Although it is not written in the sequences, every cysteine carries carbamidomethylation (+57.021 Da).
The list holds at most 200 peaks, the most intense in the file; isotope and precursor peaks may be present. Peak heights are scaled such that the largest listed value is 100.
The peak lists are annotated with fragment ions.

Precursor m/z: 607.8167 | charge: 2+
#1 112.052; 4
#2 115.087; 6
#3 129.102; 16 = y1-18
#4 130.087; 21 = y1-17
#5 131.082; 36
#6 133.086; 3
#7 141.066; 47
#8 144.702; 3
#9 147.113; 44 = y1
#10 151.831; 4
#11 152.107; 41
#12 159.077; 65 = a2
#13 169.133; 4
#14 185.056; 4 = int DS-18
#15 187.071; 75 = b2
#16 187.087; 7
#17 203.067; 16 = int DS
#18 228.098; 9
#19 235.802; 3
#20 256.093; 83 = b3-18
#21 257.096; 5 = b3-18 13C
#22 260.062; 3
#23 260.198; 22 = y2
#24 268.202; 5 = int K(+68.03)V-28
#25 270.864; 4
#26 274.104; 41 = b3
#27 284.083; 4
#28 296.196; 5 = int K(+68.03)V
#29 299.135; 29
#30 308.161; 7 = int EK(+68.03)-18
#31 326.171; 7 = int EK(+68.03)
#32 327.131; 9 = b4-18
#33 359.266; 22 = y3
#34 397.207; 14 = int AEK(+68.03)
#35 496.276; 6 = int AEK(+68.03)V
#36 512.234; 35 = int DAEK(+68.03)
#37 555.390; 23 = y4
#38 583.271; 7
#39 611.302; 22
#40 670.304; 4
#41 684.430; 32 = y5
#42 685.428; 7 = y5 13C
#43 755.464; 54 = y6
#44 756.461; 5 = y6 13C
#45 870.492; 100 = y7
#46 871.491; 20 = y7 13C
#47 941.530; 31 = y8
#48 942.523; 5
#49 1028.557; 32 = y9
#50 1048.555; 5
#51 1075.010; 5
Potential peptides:
- ADSADAEK(+68.03)VIK (prob. 0.99)
PTMs: crotonylation on K8; Calculated monoisotopic mass: 1213.6190 Da; Mass error: -0.2 ppm; Share of listed intensity explained: 76%; Bond coverage: 9 of 10; Species: Escherichia coli; Measured neutral mass: 1213.619 Da; Residues the ladder does not order: A1-D2

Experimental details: Sample from Escherichia coli. The sample: material: whole-cell protein; genotype: wild type; extract: crotonyl-lysine peptide enrichment. Digested with trypsin. Mass spectrometer: Q Exactive. Fragmentation method: HCD.